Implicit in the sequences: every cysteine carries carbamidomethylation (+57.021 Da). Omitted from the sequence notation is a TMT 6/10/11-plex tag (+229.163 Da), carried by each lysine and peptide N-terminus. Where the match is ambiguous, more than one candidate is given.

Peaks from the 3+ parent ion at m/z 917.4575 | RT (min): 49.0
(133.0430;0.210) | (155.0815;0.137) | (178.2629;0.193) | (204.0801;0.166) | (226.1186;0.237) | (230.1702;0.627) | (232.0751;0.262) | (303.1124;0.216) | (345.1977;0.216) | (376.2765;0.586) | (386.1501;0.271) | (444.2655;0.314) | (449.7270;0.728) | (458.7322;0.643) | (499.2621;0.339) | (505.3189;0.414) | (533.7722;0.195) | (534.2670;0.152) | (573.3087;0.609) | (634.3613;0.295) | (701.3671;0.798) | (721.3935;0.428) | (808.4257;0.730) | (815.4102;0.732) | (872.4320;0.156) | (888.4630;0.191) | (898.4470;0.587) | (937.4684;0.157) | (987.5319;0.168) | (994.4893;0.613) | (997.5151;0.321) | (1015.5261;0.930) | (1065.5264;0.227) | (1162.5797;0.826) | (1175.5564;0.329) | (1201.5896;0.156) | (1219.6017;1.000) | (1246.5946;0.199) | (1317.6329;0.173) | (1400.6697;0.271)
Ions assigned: y1 +K = 376.28 | y2 +E = 505.32 | y3 +E = 634.36 | y4 +S = 721.39 | y5 +S = 808.43 | y6 +E = 937.47 | y7 +G = 994.49 | y8 +A = 1065.53 | y9 +P = 1162.58 | y10 +G = 1219.60 | b1 +D = 345.20 | b2 +V = 444.27 | b3 +E = 573.31 | b4 +Q = 701.37 | b5 +N = 815.41 | b7 +TV = 1015.53 | b8 +C = 1175.56 | b9 +A = 1246.59 | b10 +A = 1317.63 | y10-H2O = 1201.59 | b6-H2O = 898.45 | b7-H2O = 997.52 | b11-H2O = 1400.67 | a7 = 987.53 | int(GP) = 155.08 | int(CA-CO) = 204.08 | int(GPA) = 226.12 | int(CA) = 232.08 | int(CAA) = 303.11 | immonium C(cam) = 133.04 | intact tag = 230.17
Peptide candidates:
1. DVEQNTVCAATIGPAGESSEEK (0.99)
Monoisotopic mass: 2749.3482 Da; Cleavages seen: 19 of 21; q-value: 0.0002

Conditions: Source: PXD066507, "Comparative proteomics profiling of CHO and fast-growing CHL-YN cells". Species: Cricetulus griseus. The digesting enzyme was trypsin. Data were collected with HCD fragmentation on Orbitrap Fusion Lumos.